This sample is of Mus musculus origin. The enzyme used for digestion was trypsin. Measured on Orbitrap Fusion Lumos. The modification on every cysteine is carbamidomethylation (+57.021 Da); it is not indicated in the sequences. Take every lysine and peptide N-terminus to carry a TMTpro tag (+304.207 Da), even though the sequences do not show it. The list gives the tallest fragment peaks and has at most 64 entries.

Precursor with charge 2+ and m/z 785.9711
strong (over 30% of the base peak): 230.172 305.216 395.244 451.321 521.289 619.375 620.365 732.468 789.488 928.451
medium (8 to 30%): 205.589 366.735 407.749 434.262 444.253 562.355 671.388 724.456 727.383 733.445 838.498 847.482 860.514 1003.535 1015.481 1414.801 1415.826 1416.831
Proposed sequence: ESVLNSSVK
Conf.: confident
Modifications: only the fixed ones
Chemical formula: C56[13C]14H121N13[15N]4O22
Precursor error: +3.4 ppm
Explained intensity: 34%
Backbone bonds with an ion: 6 of 8
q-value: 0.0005
Fragment ions: 451.32: y1; 724.46: y4; 838.50: y5; 434.26: b1; 521.29: b2; 620.37: b3; 733.45: b4; 847.48: b5; 1003.54: b7-H2O; 305.22: whole tag